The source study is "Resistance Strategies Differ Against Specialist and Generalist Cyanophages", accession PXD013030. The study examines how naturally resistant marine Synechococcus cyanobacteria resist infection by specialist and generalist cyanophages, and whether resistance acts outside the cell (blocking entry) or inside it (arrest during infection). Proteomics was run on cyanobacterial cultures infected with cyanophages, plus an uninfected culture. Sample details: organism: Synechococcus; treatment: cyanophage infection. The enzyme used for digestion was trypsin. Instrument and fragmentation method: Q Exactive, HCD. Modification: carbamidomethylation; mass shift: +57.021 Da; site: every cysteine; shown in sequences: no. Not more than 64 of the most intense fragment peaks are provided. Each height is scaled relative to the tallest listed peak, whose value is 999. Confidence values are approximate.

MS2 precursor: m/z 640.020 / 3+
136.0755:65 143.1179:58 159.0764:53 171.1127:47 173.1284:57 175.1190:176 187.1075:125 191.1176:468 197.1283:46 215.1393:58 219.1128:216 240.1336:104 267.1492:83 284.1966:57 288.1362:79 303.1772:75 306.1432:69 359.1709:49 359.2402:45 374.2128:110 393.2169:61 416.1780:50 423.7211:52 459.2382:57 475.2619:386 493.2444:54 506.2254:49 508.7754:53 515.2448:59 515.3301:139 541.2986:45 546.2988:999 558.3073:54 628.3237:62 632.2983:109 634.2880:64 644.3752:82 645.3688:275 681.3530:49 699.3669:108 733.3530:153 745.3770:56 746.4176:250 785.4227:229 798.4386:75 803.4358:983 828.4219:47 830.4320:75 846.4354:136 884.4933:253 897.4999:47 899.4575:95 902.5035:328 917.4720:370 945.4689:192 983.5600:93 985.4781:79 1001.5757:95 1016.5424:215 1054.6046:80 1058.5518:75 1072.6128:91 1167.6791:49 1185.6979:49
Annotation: y1 = 175.1190 | y2 = 303.1772 | y3 = 374.2128 | y4 = 475.2619 | y5 = 546.2988 | y6 = 645.3688 | y7 = 746.4176 | y8 = 803.4358 | y9 = 902.5035 | y10 = 1001.5757 | y11 = 1072.6128 | y12 = 1185.6979 | b2 = 219.1128 | b3 = 306.1432 | b5 = 506.2254 | b6 = 634.2880 | b7 = 733.3530 | b8 = 846.4354 | b9 = 917.4720 | b10 = 1016.5424 | y8-H2O = 785.4227 | y8-H2O++ = 393.2169 | y9-H2O = 884.4933 | y10-H2O = 983.5600 | y11-H2O = 1054.6046 | y12-H2O = 1167.6791 | y16-NH3++ = 798.4386 | b3-H2O = 288.1362 | b4-H2O = 359.1709 | b8-H2O = 828.4219 | b9-H2O = 899.4575 | a2 = 191.1176 | int(AV-CO) = 143.1179 | int(SA) = 159.0764 | int(AV) = 171.1127 | int(VLA) = 284.1966 | int(SAEQ) = 416.1780
Likeliest peptide: AFSAEQVLAVVGTVATAQR, probability 0.99
Modifications: none | Formula: C84H140N24O27 | Theoretical neutral mass: 1917.0320 Da | Intensity explained: 77% | Bonds covered: 16 of 18 | Observed mass: 1917.038 Da